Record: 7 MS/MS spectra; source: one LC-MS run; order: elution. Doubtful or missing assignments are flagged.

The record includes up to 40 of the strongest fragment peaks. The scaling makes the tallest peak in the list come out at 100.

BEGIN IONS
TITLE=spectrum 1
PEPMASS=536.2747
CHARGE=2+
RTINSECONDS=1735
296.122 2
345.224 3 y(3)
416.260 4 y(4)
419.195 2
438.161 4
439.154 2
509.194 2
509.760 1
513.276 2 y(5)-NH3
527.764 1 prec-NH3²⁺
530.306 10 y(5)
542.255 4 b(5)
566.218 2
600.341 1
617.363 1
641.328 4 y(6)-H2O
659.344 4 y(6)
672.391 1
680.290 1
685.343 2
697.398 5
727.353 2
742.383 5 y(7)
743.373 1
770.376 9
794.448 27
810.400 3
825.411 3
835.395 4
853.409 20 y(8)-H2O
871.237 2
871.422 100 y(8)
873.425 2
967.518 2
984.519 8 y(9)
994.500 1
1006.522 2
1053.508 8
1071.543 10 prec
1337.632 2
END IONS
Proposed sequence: SLET(-h2o)ENAGLR
Match probability: 75%
Lower-ranked matches: SLE(-h2o)TENAGLR (confidence 10%); SLETE(-h2o)NAGLR (confidence 5%)
The peaks do not settle the modification site.
Organism: Homo sapiens

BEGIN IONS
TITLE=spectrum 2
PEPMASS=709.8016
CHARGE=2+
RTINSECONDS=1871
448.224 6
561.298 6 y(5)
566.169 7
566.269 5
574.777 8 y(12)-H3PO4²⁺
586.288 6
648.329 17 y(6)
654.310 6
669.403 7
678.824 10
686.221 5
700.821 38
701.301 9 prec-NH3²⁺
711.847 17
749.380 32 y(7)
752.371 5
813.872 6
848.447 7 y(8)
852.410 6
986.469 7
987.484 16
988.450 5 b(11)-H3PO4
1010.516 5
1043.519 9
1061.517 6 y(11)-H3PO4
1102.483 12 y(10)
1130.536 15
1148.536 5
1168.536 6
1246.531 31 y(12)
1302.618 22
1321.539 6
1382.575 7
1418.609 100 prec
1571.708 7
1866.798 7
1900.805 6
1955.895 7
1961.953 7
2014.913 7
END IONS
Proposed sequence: TASGSS(ph)VTSLDGTR
Match probability: 50%
Lower-ranked matches: TASGS(ph)SVTSLDGTR (confidence 35%)
The peaks do not settle the modification site.
Organism: Homo sapiens

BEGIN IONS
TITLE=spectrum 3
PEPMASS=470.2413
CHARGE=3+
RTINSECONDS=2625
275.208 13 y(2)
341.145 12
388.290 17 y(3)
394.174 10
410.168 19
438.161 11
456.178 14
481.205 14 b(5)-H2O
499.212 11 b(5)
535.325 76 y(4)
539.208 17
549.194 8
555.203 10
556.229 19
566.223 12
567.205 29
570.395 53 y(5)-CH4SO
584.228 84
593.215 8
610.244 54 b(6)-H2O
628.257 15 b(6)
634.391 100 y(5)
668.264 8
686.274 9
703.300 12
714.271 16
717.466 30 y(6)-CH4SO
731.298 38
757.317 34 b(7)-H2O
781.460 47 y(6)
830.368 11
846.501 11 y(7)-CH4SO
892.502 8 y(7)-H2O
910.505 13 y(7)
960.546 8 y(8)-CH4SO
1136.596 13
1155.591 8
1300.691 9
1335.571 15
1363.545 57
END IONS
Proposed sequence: T(-h2o)TAENEFVM(ox)LKK
Match probability: 35%
Lower-ranked matches: TT(-h2o)AENEFVM(ox)LKK (confidence 35%); TTAE(-h2o)NEFVM(ox)LKK (confidence 20%)
The peaks do not settle the modification site.
Organism: Homo sapiens

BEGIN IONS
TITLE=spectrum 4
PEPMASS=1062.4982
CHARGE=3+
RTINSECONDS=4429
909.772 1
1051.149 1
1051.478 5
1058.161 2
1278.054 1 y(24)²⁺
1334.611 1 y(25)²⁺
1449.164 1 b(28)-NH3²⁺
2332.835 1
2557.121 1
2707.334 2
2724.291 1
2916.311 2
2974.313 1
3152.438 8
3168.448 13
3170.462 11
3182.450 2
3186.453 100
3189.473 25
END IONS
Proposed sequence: VLSAM(ox)INSNDDNGVLAGNW(diox)SGTYTGGRDPR
Match probability: 25%
Lower-ranked matches: nothing close

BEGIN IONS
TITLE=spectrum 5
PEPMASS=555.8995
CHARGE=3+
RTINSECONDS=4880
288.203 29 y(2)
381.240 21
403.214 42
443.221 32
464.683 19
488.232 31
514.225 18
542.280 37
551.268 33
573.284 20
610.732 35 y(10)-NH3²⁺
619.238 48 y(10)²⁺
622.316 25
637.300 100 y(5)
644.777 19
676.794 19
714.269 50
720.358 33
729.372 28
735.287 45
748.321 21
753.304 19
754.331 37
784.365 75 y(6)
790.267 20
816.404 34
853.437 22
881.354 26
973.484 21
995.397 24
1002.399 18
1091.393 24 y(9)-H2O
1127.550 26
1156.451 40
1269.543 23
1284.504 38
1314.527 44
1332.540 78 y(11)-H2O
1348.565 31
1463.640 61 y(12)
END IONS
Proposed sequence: DSLLQDGEFSM(ox)DLR + an aluminium ion in place of three protons (+23.958 Da) (site open)
Match probability: 40%
Lower-ranked matches: nothing close

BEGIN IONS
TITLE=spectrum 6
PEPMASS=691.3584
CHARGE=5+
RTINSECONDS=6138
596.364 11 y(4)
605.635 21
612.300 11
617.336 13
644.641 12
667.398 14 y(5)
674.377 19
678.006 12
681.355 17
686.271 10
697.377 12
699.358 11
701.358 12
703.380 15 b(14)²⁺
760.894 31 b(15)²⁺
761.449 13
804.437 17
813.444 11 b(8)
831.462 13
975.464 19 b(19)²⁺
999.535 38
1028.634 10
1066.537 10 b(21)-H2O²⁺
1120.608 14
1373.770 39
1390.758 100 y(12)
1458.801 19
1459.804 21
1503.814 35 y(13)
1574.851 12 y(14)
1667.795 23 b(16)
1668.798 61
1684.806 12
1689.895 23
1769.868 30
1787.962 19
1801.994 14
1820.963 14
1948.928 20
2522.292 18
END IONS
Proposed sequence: KVADALTNAVAHVDDM(ox)PNALSALSDLHAHK(carb)LR
Match probability: 35%
Lower-ranked matches: nothing close

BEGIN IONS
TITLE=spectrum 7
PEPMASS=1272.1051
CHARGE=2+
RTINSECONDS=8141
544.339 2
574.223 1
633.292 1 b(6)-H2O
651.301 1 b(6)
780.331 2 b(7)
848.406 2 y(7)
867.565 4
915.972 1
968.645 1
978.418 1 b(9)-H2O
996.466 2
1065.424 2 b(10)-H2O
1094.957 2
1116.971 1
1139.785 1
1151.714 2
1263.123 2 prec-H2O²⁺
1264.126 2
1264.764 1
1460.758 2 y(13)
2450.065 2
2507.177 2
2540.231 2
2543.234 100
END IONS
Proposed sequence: SFSDTLEESSPIAAIFDTENLEK
Match probability: 60%
Lower-ranked matches: nothing close

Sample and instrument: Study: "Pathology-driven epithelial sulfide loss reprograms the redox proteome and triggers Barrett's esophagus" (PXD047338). Source species: Homo sapiens. Protein digestion was performed with trypsin. Run on timsTOF Pro 2.